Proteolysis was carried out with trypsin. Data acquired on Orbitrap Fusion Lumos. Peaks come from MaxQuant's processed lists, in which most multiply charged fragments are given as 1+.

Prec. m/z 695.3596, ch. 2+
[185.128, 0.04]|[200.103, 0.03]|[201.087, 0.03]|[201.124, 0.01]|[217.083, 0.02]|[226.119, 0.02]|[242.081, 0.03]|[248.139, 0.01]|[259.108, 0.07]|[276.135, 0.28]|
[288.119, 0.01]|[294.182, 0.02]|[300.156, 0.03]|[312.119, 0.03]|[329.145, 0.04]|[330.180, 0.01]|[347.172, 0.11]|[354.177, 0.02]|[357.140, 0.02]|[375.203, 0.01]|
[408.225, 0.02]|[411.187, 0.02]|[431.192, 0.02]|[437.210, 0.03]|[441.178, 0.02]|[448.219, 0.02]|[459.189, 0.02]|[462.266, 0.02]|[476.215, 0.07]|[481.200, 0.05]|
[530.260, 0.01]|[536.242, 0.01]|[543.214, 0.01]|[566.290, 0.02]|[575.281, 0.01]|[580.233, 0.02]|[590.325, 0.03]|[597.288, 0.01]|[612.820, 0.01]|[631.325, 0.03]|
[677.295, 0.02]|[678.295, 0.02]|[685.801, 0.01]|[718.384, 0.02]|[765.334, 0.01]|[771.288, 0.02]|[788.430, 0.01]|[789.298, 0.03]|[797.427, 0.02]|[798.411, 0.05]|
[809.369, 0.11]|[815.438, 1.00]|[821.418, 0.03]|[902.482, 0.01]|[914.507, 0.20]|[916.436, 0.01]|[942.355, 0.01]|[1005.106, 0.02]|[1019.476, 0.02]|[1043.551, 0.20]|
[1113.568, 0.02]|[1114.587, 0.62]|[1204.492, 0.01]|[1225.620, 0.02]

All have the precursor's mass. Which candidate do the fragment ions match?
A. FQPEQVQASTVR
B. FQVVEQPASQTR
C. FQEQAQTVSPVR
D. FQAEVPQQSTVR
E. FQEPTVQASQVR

Selected: D, FQAEVPQQSTVR. Matched b and y ions: 3 for A, 5 for B, 3 for C, 12 for D and 2 for E.

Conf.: near certain
Ion assignments: 462.266 -> y4, 590.325 -> y5, 718.384 -> y6, 815.438 -> y7, 408.225 -> y7^2+, 914.507 -> y8, 1043.551 -> y9, 1114.587 -> y10, 276.135 -> b2, 347.172 -> b3, 476.215 -> b4, 575.281 -> b5, 797.427 -> y7-H2O, 798.411 -> y7-NH3, 1225.620 -> y11-NH3, 612.820 -> y11-H2O^2+, 259.108 -> b2-NH3, 459.189 -> b4-NH3, 248.139 -> a2, 448.219 -> a4, 200.103 -> QA internal, 201.087 -> AE internal, 201.124 -> TV internal, 226.119 -> PQ internal, 300.156 -> AEV internal, 329.145 -> QAE internal, 354.177 -> PQQ internal